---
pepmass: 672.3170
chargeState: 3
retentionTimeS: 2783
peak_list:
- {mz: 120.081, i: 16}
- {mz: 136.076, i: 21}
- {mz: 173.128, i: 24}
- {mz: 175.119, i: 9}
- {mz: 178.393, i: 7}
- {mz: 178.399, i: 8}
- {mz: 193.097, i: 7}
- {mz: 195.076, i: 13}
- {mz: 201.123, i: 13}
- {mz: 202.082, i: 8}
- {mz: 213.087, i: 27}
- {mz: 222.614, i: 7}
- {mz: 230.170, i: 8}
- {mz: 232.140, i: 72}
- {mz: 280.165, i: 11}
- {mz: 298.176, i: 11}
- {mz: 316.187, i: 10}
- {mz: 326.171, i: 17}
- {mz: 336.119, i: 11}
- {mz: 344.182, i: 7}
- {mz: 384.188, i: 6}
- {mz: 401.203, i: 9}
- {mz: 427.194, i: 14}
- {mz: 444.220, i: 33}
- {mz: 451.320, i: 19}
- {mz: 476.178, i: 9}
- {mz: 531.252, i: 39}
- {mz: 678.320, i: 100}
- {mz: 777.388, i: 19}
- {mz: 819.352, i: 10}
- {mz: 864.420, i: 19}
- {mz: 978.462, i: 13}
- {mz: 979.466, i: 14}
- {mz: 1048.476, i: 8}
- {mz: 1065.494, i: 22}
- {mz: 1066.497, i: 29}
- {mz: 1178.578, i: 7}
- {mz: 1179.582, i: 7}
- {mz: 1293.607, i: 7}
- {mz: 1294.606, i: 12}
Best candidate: [Acetyl]-TSIGTGYDLSNSVFSPDGR
Probability correct: 99%
Formula: C86H131N23O33; Matched intensity: 84%; Bond coverage: 13 of 18; Taxon: Saccharomyces cerevisiae; Precursor neutral mass: 2013.929 Da
Marked peaks:
175.12	y1
232.14	y2
444.22	y4
222.61	y4^2
531.25	y5
678.32	y6
777.39	y7
864.42	y8
978.46	y9
1065.49	y10
1178.58	y11
1293.61	y12
344.18	b3
401.20	b4
427.19	y4-NH3
1048.48	y10-NH3
213.09	b2-H2O
326.17	b3-H2O
819.35	b8-H2O
316.19	a3
173.13	int SI-CO
201.12	int SI
202.08	int SN
336.12	int GYD
120.08	immonium F
136.08	immonium Y
979.47	y9 13C
1066.50	y10 13C
1179.58	y11 13C

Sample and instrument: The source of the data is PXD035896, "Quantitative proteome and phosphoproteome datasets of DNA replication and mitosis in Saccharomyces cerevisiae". The sample derives from Saccharomyces cerevisiae. Experimental condition: strain: W303; material: cells; genotype: wild type; medium: YEPD (yeast extract, peptone, glucose); method: TMT isobaric labelling. Proteins were subjected to digestion with trypsin. The fragments were produced by HCD.